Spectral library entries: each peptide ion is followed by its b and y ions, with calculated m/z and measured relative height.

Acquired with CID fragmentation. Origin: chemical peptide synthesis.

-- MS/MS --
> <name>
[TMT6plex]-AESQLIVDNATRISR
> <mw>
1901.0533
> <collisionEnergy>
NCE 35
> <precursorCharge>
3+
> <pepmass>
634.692
idx,peak_mz,rel. int. %,Annotation
1,262.151,2,y2
2,301.207,3,b1
3,352.214,2,y6++
4,375.235,5,y3
5,409.236,100,y7++
6,430.250,8,b2
7,466.749,3,y8++
8,516.283,5,y9++
9,517.282,5,b3
10,572.825,4,y10++
11,645.341,26,b4
12,693.397,1,y12++
13,703.421,2,y6
14,736.913,17,y13++
15,758.425,41,b5
16,764.420,15,b12++
17,801.434,13,y14++
18,817.464,9,y7
19,820.962,8,b13++
20,864.478,35,b14++
21,871.509,18,b6
22,932.491,2,y8
23,970.577,5,b7
24,1031.559,1,y9
25,1085.604,32,b8

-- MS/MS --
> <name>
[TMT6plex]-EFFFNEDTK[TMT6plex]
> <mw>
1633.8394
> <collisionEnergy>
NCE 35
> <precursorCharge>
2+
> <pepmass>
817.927
idx,peak_mz,rel. int. %,Annotation
1,359.213,26,b1
2,376.276,11,y1
3,477.323,100,y2
4,506.281,28,b2
5,592.350,18,y3
6,653.350,32,b3
7,721.393,10,y4
8,800.418,22,b4
9,835.436,20,y5
10,914.461,13,b5
11,982.504,33,y6
12,1043.504,17,b6
13,1129.573,25,y7
14,1158.531,95,b7
15,1259.578,6,b8
16,1276.641,24,y8

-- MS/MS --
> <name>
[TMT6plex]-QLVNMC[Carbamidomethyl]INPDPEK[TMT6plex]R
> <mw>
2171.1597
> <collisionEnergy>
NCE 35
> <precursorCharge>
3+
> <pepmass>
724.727
idx,peak_mz,rel. int. %,Annotation
1,266.692,37,y2++
2,331.213,2,y3++
3,358.229,8,b1
4,379.740,100,y4++
5,471.313,7,b2
6,485.780,7,y6++
7,532.377,4,y2
8,542.801,2,y7++
9,570.381,8,b3
10,599.343,3,y8++
11,661.419,10,y3
12,679.358,3,y9++
13,684.424,13,b4
14,744.879,3,y10++
15,758.472,23,y4
16,801.900,8,y11++
17,815.465,9,b5
18,851.434,10,y12++
19,873.499,2,y5
20,907.976,11,y13++
21,970.552,8,y6
22,975.495,6,b6
23,999.531,12,b13++
24,1084.595,3,y7
25,1088.579,6,b7
26,1202.622,8,b8
27,1414.702,34,b10
28,1640.797,1,b12

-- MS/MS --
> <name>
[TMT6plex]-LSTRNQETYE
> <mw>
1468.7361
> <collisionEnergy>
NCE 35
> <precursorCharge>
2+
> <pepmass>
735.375
idx,peak_mz,rel. int. %,Annotation
1,311.124,7,y2
2,343.254,20,b1
3,401.243,10,b5++
4,412.171,2,y3
5,430.286,10,b2
6,465.272,20,b6++
7,470.212,1,y7++
8,520.736,5,y8++
9,529.793,100,b7++
10,531.334,13,b3
11,541.214,9,y4
12,564.252,3,y9++
13,580.317,16,b8++
14,661.849,78,b9++
15,669.273,5,y5
16,687.435,17,b4
17,783.316,2,y6
18,801.478,6,b5
19,929.537,7,b6
20,939.417,7,y7
21,1040.464,10,y8
22,1058.579,17,b7
23,1127.496,36,y9
24,1159.627,3,b8

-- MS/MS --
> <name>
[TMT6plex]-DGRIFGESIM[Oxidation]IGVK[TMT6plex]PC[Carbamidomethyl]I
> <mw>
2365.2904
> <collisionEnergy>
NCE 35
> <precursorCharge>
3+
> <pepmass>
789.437
idx,peak_mz,rel. int. %,Annotation
1,279.664,3,b3++
2,292.133,5,y2
3,345.197,15,b1
4,389.185,44,y3
5,409.740,1,b5++
6,438.250,4,b6++
7,502.772,25,b7++
8,508.312,5,y7++
9,546.288,29,b8++
10,558.320,4,b3
11,581.830,1,y8++
12,602.830,32,b9++
13,638.372,4,y9++
14,671.404,5,b4
15,676.348,78,b10++
16,681.888,4,y10++
17,732.890,48,b11++
18,746.443,77,y4
19,761.400,49,b12++
20,810.935,22,b13++
21,818.472,4,b5
22,845.512,19,y5
23,848.454,1,y13++
24,875.494,4,b6
25,902.533,66,y6
26,904.996,6,y14++
27,983.047,3,y15++
28,989.563,100,b14++
29,1004.536,5,b7
30,1011.557,30,y16++
31,1015.617,30,y7
32,1038.090,4,b15++
33,1091.568,4,b8
34,1118.105,3,b16++
35,1162.653,11,y8
36,1204.652,9,b9
37,1275.737,1,y9
38,1351.688,3,b10
39,1362.769,5,y10
40,1464.772,1,b11
41,1620.862,1,b13

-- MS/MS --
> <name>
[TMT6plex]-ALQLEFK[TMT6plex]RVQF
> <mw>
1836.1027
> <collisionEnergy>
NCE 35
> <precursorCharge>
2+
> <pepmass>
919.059
idx,peak_mz,rel. int. %,Annotation
1,301.207,13,b1
2,414.291,13,b2
3,453.790,3,y5++
4,527.324,8,y6++
5,542.350,26,b3
6,549.314,8,y4
7,591.845,5,y7++
8,644.905,10,b7++
9,648.387,7,y8++
10,655.434,15,b4
11,712.417,7,y9++
12,722.956,62,b8++
13,768.959,26,y10++
14,772.490,30,b9++
15,784.477,44,b5
16,836.519,100,b10++
17,906.572,13,y5
18,931.545,7,b6
19,1053.641,36,y6
20,1182.683,18,y7
21,1288.803,8,b7
22,1295.767,18,y8
23,1423.826,13,y9
24,1536.910,15,y10
25,1543.972,2,b9

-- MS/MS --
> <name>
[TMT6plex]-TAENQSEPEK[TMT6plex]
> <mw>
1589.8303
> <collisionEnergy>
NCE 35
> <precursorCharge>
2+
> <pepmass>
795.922
idx,peak_mz,rel. int. %,Annotation
1,331.218,8,b1
2,376.276,24,y1
3,402.255,6,b2
4,409.727,2,y5++
5,473.756,1,y6++
6,505.318,9,y2
7,531.298,21,b3
8,602.371,100,y3
9,630.817,7,y9++
10,645.341,17,b4
11,731.414,25,y4
12,773.399,40,b5
13,818.446,22,y5
14,860.431,14,b6
15,946.504,9,y6
16,989.474,54,b7
17,1060.547,13,y7
18,1086.526,2,b8
19,1189.590,7,y8
20,1215.569,17,b9
21,1260.627,5,y9

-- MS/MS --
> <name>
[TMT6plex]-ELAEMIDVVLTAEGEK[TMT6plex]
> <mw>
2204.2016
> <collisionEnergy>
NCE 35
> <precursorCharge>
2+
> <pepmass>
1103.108
idx,peak_mz,rel. int. %,Annotation
1,359.213,12,b1
2,376.276,44,y1
3,472.297,12,b2
4,505.318,6,y2
5,543.334,24,b3
6,562.340,32,y3
7,587.848,6,y9++
8,645.361,3,y10++
9,672.377,37,b4
10,691.382,18,y4
11,701.903,7,y11++
12,762.419,35,y5
13,767.423,1,y12++
14,803.417,37,b5
15,831.945,4,y13++
16,863.467,31,y6
17,867.463,6,y14++
18,916.501,31,b6
19,924.005,4,y15++
20,976.551,46,y7
21,1031.528,71,b7
22,1075.620,100,y8
23,1130.596,32,b8
24,1174.688,40,y9
25,1229.665,47,b9
26,1289.715,31,y10
27,1342.749,22,b10
28,1402.799,22,y11
29,1443.797,7,b11
30,1533.840,15,y12
31,1643.876,4,b13
32,1662.882,7,y13
33,1733.919,10,y14
34,1829.940,15,b15
35,1847.003,9,y15

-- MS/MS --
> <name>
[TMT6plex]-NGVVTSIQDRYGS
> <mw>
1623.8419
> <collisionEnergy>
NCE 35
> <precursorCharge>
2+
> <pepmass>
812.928
idx,peak_mz,rel. int. %,Annotation
1,344.213,10,b1
2,401.235,14,b2
3,482.236,41,y4
4,500.303,31,b3
5,597.263,3,y5
6,599.371,21,b4
7,650.365,28,b10++
8,700.419,14,b5
9,725.321,14,y6
10,731.896,7,b11++
11,760.407,100,b12++
12,787.451,14,b6
13,838.405,7,y7
14,900.535,7,b7
15,925.437,10,y8
16,1026.485,28,y9
17,1028.594,10,b8
18,1125.553,34,y10
19,1143.621,38,b9
20,1224.622,3,y11
21,1281.643,14,y12

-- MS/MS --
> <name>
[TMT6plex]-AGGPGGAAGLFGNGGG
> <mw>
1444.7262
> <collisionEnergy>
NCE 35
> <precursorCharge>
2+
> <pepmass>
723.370
idx,peak_mz,rel. int. %,Annotation
1,301.207,8,b1
2,304.125,3,y4
3,358.229,3,b2
4,361.147,12,y5
5,415.250,11,b3
6,508.215,49,y6
7,569.324,10,b5
8,621.299,12,y7
9,626.346,18,b6
10,678.321,32,y8
11,697.383,32,b7
12,749.358,14,y9
13,768.420,49,b8
14,820.395,7,y10
15,825.442,17,b9
16,877.416,4,y11
17,934.438,3,y12
18,938.526,100,b10
19,1031.490,6,y13
20,1085.594,62,b11
21,1088.512,3,y14
22,1142.616,8,b12
23,1145.533,7,y15
24,1256.658,3,b13

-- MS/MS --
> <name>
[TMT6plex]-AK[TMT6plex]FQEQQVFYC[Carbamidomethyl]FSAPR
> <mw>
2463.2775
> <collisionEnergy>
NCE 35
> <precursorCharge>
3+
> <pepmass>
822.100
idx,peak_mz,rel. int. %,Annotation
1,272.172,3,y2
2,301.207,1,b1
3,329.736,2,b2++
4,343.209,2,y3
5,403.270,4,b3++
6,430.241,4,y4
7,467.300,13,b4++
8,531.821,27,b5++
9,573.774,1,y9++
10,577.309,7,y5
11,595.850,26,b6++
12,637.803,5,y10++
13,658.465,3,b2
14,659.880,100,b7++
15,709.414,67,b8++
16,737.340,21,y6
17,766.354,2,y12++
18,782.948,38,b9++
19,805.534,3,b3
20,864.480,14,b10++
21,900.403,31,y7
22,933.592,5,b4
23,944.495,9,b11++
24,1018.029,4,b12++
25,1047.472,51,y8
26,1061.545,7,b13++
27,1062.635,8,b5
28,1082.546,7,y15++
29,1097.064,5,b14++
30,1145.590,9,b15++
31,1146.540,32,y9
32,1190.693,5,b6
33,1274.599,9,y10
34,1318.752,3,b7
35,1402.657,6,y11
36,1417.820,2,b8
37,1531.700,2,y12